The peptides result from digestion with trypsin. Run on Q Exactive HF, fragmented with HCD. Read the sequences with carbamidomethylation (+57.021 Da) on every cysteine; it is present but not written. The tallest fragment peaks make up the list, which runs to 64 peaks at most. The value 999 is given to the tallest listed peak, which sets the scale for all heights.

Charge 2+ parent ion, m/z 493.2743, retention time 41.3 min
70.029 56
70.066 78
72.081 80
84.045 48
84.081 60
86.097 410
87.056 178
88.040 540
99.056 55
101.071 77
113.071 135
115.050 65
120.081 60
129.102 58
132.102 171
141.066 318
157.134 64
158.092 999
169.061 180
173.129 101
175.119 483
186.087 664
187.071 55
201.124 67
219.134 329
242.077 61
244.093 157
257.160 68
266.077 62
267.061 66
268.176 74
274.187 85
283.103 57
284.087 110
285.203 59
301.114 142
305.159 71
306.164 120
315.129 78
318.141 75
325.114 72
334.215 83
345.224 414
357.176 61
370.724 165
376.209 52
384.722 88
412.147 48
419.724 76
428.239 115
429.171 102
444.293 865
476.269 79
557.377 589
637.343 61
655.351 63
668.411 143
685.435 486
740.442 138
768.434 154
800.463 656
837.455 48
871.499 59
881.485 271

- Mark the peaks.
  Imm-V 72.081; Imm-Q-NH3 84.045; Imm-L/I 86.097; a1 87.056; Imm-D 88.040; Imm-Q 101.071; a2 158.092; b2-NH3 169.061; y1 175.119; b2 186.087; internal AD 187.071; internal DQ 244.093; y2-NH3 257.160; y2 274.187; b3-H2O 283.103; b3-NH3 284.087; b3 301.114; internal ADQ 315.129; y3 345.224; internal DQI 357.176; b4-NH3 412.147; b4 429.171; y4 444.293; y5 557.377; y6-NH3 668.411; y6 685.435; y7 800.463; y8 871.499

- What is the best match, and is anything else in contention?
  NADQIVAVR - 99%